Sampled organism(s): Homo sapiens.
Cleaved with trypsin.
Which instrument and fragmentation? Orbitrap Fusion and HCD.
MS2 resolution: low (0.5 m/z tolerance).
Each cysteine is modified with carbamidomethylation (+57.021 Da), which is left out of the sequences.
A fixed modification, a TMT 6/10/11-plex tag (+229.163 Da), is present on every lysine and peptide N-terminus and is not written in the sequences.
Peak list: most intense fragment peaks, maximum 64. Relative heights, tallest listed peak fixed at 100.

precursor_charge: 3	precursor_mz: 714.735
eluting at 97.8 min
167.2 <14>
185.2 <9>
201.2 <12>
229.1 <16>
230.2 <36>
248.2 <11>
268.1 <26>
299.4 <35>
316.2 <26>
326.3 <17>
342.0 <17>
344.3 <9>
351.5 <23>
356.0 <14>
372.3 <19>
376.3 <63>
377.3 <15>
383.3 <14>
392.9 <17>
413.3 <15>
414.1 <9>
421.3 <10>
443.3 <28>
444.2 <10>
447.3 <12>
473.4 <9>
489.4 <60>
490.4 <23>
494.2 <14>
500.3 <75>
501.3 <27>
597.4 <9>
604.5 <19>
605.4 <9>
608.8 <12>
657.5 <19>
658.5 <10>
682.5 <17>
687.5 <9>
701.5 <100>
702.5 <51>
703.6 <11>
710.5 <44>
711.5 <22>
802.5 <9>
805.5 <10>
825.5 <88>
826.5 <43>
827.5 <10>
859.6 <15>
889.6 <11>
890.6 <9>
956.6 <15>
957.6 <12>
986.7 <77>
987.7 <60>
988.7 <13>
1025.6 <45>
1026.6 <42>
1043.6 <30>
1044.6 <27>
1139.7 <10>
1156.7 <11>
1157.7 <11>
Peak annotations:
mz,ion
376.3,y1
489.4,y2
604.5,y3
701.5,y4
351.5,y4²⁺
802.5,y5
889.6,y6
986.7,y7
372.3,b2
443.3,b3
500.3,b4
597.4,b5
299.4,b5²⁺
710.5,b6
825.5,b7
956.6,b8
1043.6,b9
1156.7,b10
344.3,a2
682.5,a6
377.3,y1 isotope
444.2,b3 isotope
490.4,y2 isotope
501.3,b4 isotope
605.4,y3 isotope
702.5,y4 isotope
711.5,b6 isotope
826.5,b7 isotope
987.7,y7 isotope
Possible peptides:
#1 AAAGPLDMSLPSTPDIK	firm
Chemical formula: C89[13C]8H162N20[15N]2O29S; Calculated monoisotopic mass: 2141.1808 Da; Bond coverage: 15 of 16; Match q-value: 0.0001; Protein match: Cyclic AMP-dependent transcription factor ATF-7 (ATF7, P17544); Protein positions: 89-105; Organism: Homo sapiens